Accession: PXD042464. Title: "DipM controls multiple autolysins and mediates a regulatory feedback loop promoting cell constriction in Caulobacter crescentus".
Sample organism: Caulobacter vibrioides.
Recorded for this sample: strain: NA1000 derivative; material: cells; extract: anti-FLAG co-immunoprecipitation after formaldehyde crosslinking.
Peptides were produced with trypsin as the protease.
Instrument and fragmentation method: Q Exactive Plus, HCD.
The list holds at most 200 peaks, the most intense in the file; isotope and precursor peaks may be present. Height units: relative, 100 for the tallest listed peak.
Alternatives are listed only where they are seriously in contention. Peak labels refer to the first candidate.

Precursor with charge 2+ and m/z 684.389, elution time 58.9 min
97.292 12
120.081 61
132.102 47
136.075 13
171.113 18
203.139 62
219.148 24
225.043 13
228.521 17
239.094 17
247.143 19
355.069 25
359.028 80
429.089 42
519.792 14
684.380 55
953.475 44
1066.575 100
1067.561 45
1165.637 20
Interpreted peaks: 1066.58 (b11) | 203.14 (y2) | 120.08 (imm F) | 132.10 (y1) | 953.48 (b10) | 219.15 (a2) | 1165.64 (b12) | 247.14 (b2) | 171.11 (internal-LG)
Leading candidate: FVVLGHGEGGLVAL (probable)
Modified residues: none
Calculated mass: 1366.7609 Da
Explained intensity: 54%
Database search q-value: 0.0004
Protein: Lysophospholipase L2 (CCNA_01808, A0A0H3C897)
Species: Caulobacter vibrioides
Observed mass: 1366.763 Da
Termini: one end was not made by the enzyme
Residues whose order the peaks leave open: F1-V2, V3-G10